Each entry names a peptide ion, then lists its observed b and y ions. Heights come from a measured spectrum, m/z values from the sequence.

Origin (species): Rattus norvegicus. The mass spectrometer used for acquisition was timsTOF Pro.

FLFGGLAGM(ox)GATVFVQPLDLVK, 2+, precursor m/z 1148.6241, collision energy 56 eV
684.429  999 y6
474.292  859 y4
911.556  729 y8
1058.625  719 y9
1157.693  629 y10
706.392  599 b7
967.471  500 b10
1258.741  500 y11
1038.508  490 b11
812.488  450 y7
1590.856  450 y15
522.271  380 b5
1385.692  350 b14
1386.799  350 y13
635.355  330 b6
465.250  320 b4
1661.893  320 y16
1139.555  230 b12

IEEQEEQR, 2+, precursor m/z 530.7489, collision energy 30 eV
303.178  999 y2
243.134  789 b2
689.321  769 y5
818.364  749 y6
947.406  729 y7
561.263  599 y4
372.177  509 b3
432.220  509 y3

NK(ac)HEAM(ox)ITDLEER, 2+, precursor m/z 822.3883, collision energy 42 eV
304.162  999 y2
551.257  896 b4
422.215  723 b3
762.363  648 y6
661.315  599 y5
769.330  572 b6
622.294  551 b5
433.204  544 y3
546.288  531 y4
875.447  523 y7
882.414  523 b7
285.156  489 b2
1222.562  469 y10
983.461  324 b8
1093.519  324 y9
1359.621  303 y11
1098.488  262 b9
1211.573  131 b10
1022.482  62 y8

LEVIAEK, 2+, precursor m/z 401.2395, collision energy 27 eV
347.193  999 y3
559.345  948 y5
342.202  847 b3
460.277  607 y4
688.388  354 y6

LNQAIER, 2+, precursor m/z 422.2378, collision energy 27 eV
488.283  999 y4
616.341  861 y5
228.134  811 b2
730.384  709 y6
417.246  514 y3
304.162  449 y2
427.230  348 b4

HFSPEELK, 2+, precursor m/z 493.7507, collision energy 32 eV
285.135  999 b2
727.305  632 b6
702.367  531 y6
598.262  525 b5
849.435  506 y7
389.239  487 y3
615.335  405 y5
260.197  360 y2
372.167  354 b3
840.389  215 b7

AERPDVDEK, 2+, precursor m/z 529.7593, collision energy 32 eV
783.363  999 b7
569.268  872 b5
912.406  413 b8
276.155  403 y2
391.182  331 y3
668.336  285 b6
490.251  275 y4
858.432  199 y7
702.330  133 y6

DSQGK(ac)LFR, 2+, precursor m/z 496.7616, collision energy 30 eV
671.336  999 b6
790.457  819 y6
605.377  763 y4
435.271  736 y3
662.398  513 y5
322.187  278 y2

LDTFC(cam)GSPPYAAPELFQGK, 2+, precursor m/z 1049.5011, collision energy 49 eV
781.319  999 b7
1280.562  919 b12
637.265  879 b5
818.441  839 y7
721.388  813 y6
479.261  799 y4
694.286  786 b6
477.234  773 b4
1317.684  706 y12
1220.631  679 y11
889.478  626 y8
1209.525  586 b11
960.515  466 y9
1461.737  400 y14
1404.716  160 y13
1138.487  120 b10

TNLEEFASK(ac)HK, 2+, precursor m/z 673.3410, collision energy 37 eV
888.457  999 y7
216.098  682 b2
458.225  614 b4
1017.500  602 y8
759.415  577 y6
284.172  502 y2
454.277  453 y3
612.346  447 y5
329.182  440 b3
734.336  366 b6
587.267  354 b5
541.309  341 y4
1244.627  298 y10
805.373  279 b7
1130.584  248 y9
892.405  211 b8
1199.569  143 b10

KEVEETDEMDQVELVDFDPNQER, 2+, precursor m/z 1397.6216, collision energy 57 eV
643.316  999 y5
831.373  893 b7
716.346  811 b6
1020.438  505 y8
1232.591  141 y10

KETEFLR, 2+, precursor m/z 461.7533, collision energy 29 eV
794.404  999 y6
665.362  679 y5
288.203  441 y2
435.271  290 y3
748.388  271 b6
635.304  264 b5
258.145  238 b2
564.314  207 y4

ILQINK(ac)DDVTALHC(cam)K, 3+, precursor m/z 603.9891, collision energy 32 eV
729.371  999 y6
365.189  773 y6++
414.723  662 y7++
671.825  592 y11++
491.764  587 b8++
728.367  587 y12++
828.440  557 y7
628.324  487 y5
355.234  477 b3
279.147  457 y4++
792.396  447 y13++
614.803  422 y10++
1081.589  381 b9
529.750  346 y9++
1058.494  346 y9
1182.636  341 b10
582.361  306 b5
848.938  306 y14++
557.286  301 y4
752.466  296 b6
472.237  291 y8++
444.202  286 y3
307.143  271 y2
943.467  221 y8
1455.726  206 y12
982.520  196 b8
1342.642  146 y11
468.318  125 b4